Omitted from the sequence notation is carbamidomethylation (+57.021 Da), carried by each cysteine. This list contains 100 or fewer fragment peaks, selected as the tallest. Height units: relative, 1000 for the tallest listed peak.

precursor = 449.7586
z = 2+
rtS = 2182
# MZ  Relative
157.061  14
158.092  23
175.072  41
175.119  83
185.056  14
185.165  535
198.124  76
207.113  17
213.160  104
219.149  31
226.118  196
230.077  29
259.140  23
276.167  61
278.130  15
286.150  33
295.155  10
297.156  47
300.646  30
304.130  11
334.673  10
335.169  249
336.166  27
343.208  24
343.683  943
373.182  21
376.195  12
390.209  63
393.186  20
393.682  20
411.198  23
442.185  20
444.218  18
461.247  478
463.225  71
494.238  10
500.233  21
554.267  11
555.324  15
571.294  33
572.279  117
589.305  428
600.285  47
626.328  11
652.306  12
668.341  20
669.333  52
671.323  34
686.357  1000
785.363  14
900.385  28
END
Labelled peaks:
ion	m/z
y1	175.119
y2	276.167
y3	390.209
y4	461.247
y5	589.305
y5^2	295.155
y6	686.357
y6^2	343.683
b2	213.160
y1-NH3	158.092
y2-NH3	259.140
y3-NH3	373.182
y4-NH3	444.218
y5-H2O	571.294
y5-NH3	572.279
y5-H2O^2	286.150
y6-H2O	668.341
y6-NH3	669.333
y6-NH3^2	335.169
a2	185.165
int(PQ-CO)	198.124
int(PQ)	226.118
int(PQA)	297.156
int(PQAN)	411.198
Suggested sequence: VIPQANTR
Match confidence: 99%
Molecular formula: C38H67N13O12 | Precursor error: -0.6 ppm | Cleavages seen: 6 of 7 | Protein match: Beta sliding clamp (dnaN, Q5LWV3) | Species: Ruegeria pomeroyi | Order taken from the database: V1-I2

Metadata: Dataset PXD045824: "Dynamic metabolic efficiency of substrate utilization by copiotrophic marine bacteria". The study covers Alteromonas macleodii and Ruegeria pomeroyi DSS-3. Recorded for this sample: strain: DSS-3; material: cells; medium: acetate. The sample was digested using trypsin. Data were collected on Orbitrap Fusion.